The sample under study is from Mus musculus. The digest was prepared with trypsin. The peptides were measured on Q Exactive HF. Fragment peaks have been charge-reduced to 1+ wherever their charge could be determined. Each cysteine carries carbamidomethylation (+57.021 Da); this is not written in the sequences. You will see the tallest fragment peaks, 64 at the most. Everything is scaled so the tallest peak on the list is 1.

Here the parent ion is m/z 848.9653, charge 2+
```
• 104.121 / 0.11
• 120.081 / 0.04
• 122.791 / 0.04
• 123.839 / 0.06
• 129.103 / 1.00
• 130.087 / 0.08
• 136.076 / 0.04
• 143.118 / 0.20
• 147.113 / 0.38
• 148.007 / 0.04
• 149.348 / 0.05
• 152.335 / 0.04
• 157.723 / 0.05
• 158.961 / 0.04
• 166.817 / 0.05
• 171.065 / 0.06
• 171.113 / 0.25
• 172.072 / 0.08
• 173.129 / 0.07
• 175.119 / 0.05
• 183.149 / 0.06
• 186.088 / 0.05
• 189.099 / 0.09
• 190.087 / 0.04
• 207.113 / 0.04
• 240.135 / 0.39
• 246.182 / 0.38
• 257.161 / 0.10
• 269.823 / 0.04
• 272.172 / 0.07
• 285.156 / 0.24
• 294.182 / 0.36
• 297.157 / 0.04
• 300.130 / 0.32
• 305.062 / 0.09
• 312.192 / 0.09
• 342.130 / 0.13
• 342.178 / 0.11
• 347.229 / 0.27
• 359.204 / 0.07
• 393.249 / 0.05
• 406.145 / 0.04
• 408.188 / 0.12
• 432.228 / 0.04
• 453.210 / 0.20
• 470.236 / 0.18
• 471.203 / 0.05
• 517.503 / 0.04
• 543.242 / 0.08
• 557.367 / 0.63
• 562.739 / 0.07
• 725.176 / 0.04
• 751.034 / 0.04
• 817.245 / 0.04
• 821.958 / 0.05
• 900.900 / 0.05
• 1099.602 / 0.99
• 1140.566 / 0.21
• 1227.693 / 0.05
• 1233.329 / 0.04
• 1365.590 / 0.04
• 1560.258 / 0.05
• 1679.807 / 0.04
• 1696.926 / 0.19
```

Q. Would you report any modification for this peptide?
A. None.

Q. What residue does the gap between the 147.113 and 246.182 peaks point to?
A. The step is 99.069; valine (V) has residue mass 99.068 and matches it.

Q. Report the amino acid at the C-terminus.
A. K, lysine.

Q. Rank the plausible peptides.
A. GLNGQKPSGATEPITVK
Estimated confidence: 0.99

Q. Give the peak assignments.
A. [(129.103, "y1-H2O"), (130.087, "y1-NH3"), (143.118, "a2"), (147.113, "y1"), (171.113, "b2"), (172.072, "internal NG"), (186.088, "internal GQ"), (246.182, "y2"), (257.161, "a3"), (285.156, "b3"), (294.182, "internal PIT-H2O"), (300.130, "internal NGQ"), (312.192, "internal PIT"), (342.178, "b4"), (347.229, "y3"), (453.210, "b5-NH3"), (470.236, "b5"), (543.242, "internal PSGATE"), (557.367, "y5"), (1099.602, "y11"), (1140.566, "b12"), (1227.693, "y12"), (1696.926, "precursor")]